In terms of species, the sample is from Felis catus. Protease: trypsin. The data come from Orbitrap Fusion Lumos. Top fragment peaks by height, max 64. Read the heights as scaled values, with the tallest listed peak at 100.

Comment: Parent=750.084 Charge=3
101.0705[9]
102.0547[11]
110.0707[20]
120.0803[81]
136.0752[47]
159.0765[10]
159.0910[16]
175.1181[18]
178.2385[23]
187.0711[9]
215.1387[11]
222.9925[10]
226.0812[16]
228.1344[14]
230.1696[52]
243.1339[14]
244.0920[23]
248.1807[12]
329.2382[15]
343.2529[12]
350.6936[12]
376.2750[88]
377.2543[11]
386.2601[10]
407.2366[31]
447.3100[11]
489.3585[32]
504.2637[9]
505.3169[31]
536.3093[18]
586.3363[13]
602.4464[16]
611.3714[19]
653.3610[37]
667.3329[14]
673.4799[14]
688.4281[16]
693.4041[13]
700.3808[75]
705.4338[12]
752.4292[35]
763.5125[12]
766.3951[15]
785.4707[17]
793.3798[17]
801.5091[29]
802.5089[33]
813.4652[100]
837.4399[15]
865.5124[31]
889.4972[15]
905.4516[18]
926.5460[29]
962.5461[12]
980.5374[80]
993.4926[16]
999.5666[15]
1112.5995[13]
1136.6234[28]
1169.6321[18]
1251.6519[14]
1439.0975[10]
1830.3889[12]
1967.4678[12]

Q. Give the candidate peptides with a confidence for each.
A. [+229.1629]-VQENLLAN[+0.9840]GVDLVTYITR
ID confidence: 99%

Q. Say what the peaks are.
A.
- y1, 175.1181
- y5, 653.3610
- y6, 752.4292
- y7, 865.5124
- y8, 980.5374
- y10, 1136.6234
- y11, 1251.6519
- b1, 329.2382
- b3, 586.3363
- b4, 700.3808
- b5, 813.4652
- b6, 926.5460
- b8, 1112.5995
- b9, 1169.6321
- a5, 785.4707
- internal AN[+0.9840]G, 244.0920
- immonium Q, 101.0705
- immonium E, 102.0547
- immonium Y, 136.0752
- whole tag, 230.1696

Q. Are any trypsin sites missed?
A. Zero missed sites.

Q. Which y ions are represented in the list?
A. y1, y5, y6, y7, y8, y10 and y11.

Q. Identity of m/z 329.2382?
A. The identity of the m/z 329.2382 peak is b1: the first residue (V), charge 1+.

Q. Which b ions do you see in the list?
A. b1, b3, b4, b5, b6, b8 and b9.